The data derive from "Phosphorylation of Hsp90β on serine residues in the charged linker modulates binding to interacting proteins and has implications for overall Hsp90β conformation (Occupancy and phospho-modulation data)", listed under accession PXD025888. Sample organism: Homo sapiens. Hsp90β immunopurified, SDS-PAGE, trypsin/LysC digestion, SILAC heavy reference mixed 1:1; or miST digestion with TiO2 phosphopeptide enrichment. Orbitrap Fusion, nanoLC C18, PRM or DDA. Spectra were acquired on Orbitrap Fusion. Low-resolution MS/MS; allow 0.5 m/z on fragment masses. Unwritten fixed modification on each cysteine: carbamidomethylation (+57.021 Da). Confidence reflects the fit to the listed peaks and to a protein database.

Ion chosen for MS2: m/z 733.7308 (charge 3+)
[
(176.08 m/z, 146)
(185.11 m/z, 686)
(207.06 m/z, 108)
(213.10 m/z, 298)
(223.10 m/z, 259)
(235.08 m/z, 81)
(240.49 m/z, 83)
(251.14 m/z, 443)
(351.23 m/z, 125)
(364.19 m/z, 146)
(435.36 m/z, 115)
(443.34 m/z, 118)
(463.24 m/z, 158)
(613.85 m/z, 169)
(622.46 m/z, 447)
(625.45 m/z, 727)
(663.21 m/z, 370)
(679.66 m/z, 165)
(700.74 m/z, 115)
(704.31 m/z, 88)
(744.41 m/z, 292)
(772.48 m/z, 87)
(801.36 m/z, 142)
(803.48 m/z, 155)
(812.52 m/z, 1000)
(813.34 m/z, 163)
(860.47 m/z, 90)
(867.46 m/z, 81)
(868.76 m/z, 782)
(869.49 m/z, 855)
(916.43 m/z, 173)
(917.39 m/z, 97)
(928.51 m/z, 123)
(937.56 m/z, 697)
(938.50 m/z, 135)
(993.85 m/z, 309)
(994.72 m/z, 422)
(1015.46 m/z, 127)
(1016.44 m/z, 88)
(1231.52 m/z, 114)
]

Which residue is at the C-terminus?
Arginine (R).

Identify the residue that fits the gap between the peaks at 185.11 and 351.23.
The residue matching the gap of 166.12 is arginine (R) with a heavy SILAC label, residue mass 166.11.

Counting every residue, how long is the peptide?
17 residues.

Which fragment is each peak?
y(2)++ 176.08
y(1) 185.11
b(2) 213.10
y(2) 351.23
a(4) 435.36
y(6)++ 443.34
b(4) 463.24
y(9)++ 622.46
y(14)+++ 625.45
y(15)+++ 663.21
y(10)++ 679.66
y(16)+++ 700.74
y(5)-H2O 704.31
y(11)++ 744.41
y(12)-H2O++ 803.48
y(12)++ 812.52
y(6)-H2O 867.46
y(13)++ 868.76
b(15)-NH3++ or b(15)-H2O++ 916.43
y(14)-H2O++ or a(8) 928.51
y(14)++ 937.56
y(15)++ 993.85

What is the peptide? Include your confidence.
VILHLK[+8.0142]EDQTEYLEER[+10.0083]R[+10.0083] [almost certain, 99%]

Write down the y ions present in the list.
y1, y2, y6, y9, y10, y11, y12, y13, y14, y15 and y16.

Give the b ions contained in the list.
b2 and b4.

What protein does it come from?
Heat shock protein HSP 90-alpha (HSP90AA1, P07900), residues 186 to 202; it is shared, with other genes numbering 2.